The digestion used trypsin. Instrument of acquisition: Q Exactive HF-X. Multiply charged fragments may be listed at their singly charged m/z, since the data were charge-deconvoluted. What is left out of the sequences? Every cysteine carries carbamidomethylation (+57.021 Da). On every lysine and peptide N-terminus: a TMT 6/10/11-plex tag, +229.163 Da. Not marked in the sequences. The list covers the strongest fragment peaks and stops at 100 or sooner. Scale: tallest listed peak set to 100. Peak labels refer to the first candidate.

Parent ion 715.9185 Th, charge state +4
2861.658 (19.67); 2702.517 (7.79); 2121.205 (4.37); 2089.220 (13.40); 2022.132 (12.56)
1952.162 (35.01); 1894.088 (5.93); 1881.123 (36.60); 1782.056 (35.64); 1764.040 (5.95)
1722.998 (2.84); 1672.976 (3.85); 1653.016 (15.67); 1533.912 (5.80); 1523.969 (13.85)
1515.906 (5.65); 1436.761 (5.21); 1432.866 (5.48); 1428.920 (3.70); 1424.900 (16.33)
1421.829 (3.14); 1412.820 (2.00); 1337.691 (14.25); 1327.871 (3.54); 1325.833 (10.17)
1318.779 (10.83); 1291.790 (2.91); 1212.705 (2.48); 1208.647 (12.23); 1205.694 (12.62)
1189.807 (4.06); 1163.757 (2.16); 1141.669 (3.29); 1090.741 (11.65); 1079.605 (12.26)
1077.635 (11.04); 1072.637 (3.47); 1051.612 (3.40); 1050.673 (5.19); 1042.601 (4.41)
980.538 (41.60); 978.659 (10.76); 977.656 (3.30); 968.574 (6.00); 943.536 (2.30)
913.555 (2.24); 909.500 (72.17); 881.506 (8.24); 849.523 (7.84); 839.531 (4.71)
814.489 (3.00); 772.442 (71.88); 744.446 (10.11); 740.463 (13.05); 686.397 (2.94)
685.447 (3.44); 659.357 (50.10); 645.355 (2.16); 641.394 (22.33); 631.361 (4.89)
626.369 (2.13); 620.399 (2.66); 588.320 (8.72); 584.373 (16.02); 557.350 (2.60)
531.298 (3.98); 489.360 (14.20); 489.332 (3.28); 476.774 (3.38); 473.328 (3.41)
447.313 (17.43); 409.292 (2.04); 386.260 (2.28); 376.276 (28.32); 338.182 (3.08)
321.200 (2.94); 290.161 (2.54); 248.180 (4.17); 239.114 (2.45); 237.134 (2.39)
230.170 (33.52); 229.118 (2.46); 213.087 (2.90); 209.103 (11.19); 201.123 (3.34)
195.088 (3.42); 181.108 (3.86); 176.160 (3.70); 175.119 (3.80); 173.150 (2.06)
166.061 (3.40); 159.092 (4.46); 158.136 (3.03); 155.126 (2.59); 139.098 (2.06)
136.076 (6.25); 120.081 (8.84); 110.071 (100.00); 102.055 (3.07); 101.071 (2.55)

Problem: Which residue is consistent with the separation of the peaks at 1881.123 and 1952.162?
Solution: It works out to 71.039, which fits alanine (A) (residue mass 71.037).

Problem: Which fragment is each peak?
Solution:
  376.276 y1+ +K
  447.313 y2+ +A
  584.373 y3+ +H
  641.394 y4+ +G
  321.200 y4++
  740.463 y5+ +V
  839.531 y6+ +V
  968.574 y7+ +E
  1325.833 y8+ +K
  1424.900 y9+ +V
  1523.969 y10+ +V
  1653.016 y11+ +E
  1782.056 y12+ +E
  1881.123 y13+ +V
  1952.162 y14+ +A
  2089.220 y15+ +H
  531.298 b3+ +ATE
  588.320 b4+ +G
  659.357 b5+ +A
  772.442 b6+ +I
  909.500 b7+ +H
  980.538 b8+ +A
  1079.605 b9+ +V
  1208.647 b10+ +E
  1337.691 b11+ +E
  1436.761 b12+ +V
  2022.132 b15+ +VKE
  2121.205 b16+ +V
  1764.040 y12-H2O+
  631.361 a5+
  744.446 a6+
  881.506 a7+
  1051.612 a9+
  181.108 int HA-CO
  195.088 int GH
  201.123 int VE-CO
  209.103 int HA
  229.118 int VE
  685.447 int EVVK
  102.055 immonium E
  110.071 immonium H
  230.170 intact tag

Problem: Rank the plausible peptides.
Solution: ATEGAIHAVEEVVKEVVGHAK (confidence 99%)

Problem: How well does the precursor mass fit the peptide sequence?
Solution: Taking 715.9179 as the calculated m/z, the error equals +0.8 ppm.

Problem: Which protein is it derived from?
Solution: Protein FAM25A (FAM25A, B3EWG3), residues 20 to 40.